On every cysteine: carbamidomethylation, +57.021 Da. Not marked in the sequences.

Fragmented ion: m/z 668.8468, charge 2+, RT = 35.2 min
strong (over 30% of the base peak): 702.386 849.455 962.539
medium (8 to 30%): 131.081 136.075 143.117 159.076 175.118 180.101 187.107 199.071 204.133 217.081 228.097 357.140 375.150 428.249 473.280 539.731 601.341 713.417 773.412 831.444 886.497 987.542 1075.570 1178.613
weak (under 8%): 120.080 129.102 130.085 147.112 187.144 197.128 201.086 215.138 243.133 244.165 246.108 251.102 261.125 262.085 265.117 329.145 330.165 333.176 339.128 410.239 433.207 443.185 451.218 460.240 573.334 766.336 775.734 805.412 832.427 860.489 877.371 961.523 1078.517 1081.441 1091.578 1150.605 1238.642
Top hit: SASEIFTQNALR, probability 0.99
Mods: none | Monoisotopic mass: 1335.6783 Da | Error: +0.6 ppm | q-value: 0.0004 | Protein: Uncharacterized protein (Fjoh_0752, A5FLY0) | Position in protein: 24-35 | Species: Flavobacterium johnsoniae | Measured neutral mass: 1335.679 Da
Annotation: 849.455 y7+, 702.386 y6+, 962.539 y8+, 357.140 b4-H2O+, 217.081 int SE, 131.081 a2+, 159.076 b2+, 1178.613 y10+, 375.150 b4+, 601.341 y5+, 228.097 b3-H2O+, 473.280 y4+, 199.071 int SE-H2O, 175.118 y1+, 831.444 y7-H2O+, 215.138 int EI-CO, 330.165 int SEI, 246.108 b3+, 120.080 F immonium, 1091.578 y9+, 832.427 y7-NH3+, 243.133 int EI

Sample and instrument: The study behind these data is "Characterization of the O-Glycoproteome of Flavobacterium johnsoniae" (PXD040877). The sample was prepared from Flavobacterium johnsoniae UW101. Conditions of this sample: strain: UW101; extract: SDS-PAGE gel bands, trypsin digest. Digest: trypsin. Run on Orbitrap Fusion Lumos.